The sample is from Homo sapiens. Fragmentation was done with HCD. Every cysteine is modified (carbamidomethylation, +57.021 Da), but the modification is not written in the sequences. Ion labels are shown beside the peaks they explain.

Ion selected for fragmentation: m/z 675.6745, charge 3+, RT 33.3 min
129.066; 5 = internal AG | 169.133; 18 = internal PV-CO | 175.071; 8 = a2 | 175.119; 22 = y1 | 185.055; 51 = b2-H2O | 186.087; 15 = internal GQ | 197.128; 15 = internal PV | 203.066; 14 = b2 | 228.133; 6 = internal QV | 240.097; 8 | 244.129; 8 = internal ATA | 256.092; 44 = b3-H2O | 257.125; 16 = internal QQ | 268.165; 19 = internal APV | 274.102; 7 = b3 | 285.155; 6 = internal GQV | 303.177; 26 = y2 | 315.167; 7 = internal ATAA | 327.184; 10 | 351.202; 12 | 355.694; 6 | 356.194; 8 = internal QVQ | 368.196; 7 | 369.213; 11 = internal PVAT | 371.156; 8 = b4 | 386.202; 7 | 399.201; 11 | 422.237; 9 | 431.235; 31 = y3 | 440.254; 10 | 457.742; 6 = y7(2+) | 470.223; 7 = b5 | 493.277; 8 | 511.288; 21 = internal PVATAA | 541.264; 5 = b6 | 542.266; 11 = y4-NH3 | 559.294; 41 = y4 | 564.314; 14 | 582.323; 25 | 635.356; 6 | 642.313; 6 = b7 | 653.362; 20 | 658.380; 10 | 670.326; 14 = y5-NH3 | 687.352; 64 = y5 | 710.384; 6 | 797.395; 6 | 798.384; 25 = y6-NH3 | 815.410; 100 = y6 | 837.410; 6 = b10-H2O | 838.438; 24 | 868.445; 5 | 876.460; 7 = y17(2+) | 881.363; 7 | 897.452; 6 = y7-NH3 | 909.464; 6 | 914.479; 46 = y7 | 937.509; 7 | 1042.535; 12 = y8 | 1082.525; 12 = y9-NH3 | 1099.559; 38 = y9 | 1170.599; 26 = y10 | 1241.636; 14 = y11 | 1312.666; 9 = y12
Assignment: DSAPVATAAAAGQVQQQQQR
ID confidence: 99%
Mods: none | Monoisotopic mass: 2024.0035 Da | Share of listed intensity explained: 79% | From protein: Protein phosphatase 1 regulatory subunit 14C (PPP1R14C, Q8TAE6) | Precursor neutral mass: 2024.002 Da | Residues the ladder does not order: D1-S2